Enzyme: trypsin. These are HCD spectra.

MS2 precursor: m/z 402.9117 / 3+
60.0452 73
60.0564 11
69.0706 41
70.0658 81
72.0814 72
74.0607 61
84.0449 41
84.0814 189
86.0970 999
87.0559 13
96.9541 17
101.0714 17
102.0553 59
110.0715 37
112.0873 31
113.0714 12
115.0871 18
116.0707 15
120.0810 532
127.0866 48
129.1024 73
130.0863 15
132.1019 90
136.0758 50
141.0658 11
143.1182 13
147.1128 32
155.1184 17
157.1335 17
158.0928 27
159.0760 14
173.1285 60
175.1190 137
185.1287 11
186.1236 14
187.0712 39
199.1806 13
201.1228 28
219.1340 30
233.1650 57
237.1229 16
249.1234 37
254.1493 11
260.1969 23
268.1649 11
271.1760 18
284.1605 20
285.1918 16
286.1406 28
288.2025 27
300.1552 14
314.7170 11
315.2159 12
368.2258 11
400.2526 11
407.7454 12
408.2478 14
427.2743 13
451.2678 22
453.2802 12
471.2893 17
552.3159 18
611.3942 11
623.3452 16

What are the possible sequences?
KGTIALATYLR
Match confidence: 0.99
Runners-up: none in contention

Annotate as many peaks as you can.
74.0607 imm T
84.0814 imm K-NH3
86.0970 imm L/I
112.0873 imm R-NH3
136.0758 imm Y
158.0928 y1-NH3
175.1190 y1
186.1236 b2
271.1760 y2-NH3
288.2025 y2
400.2526 b4
451.2678 y3
453.2802 b5-H2O
471.2893 b5
552.3159 y4
623.3452 y5

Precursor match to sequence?
By calculation the m/z is 402.9117, which means an error of +0.1 ppm.

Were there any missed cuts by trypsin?
Yes; the enzyme missed 1, after K1.